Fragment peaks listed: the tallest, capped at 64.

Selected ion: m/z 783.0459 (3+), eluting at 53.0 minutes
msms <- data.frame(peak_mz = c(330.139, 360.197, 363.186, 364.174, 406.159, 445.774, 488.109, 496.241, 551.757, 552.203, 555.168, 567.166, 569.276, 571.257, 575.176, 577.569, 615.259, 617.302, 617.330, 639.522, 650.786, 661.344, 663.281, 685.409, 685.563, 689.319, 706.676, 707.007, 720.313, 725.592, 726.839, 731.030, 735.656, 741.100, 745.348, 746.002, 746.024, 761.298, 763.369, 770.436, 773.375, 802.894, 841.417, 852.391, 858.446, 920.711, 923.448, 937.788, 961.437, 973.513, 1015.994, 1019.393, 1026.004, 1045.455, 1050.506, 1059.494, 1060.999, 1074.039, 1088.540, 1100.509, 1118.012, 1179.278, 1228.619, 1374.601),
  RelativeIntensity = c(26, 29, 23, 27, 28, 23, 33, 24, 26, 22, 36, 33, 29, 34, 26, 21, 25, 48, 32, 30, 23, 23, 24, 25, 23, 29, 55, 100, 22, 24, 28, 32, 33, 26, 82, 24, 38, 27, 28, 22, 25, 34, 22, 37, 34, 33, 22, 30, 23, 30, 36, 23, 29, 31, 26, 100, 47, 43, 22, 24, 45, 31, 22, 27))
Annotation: 360.197 y(3)+ +QGR, 617.302 y(5)+ +QE, 745.348 y(6)+ +Q, 858.446 y(7)+ +L, 1228.619 y(10)+ +QEL, 364.174 y(6)-H2O++, 841.417 y(7)-NH3+, 773.375 b(7)-H2O+
Best match: QVLYEASQAEQELLQQEQGR
Certainty: 0.75
Neutral mass: 2346.116 Da

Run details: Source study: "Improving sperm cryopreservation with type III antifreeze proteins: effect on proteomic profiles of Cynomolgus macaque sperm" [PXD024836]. Sample conditions: organism: Macaca fascicularis; material: sperm. Proteins were proteolysed with trypsin. The peptides were measured on timsTOF Pro.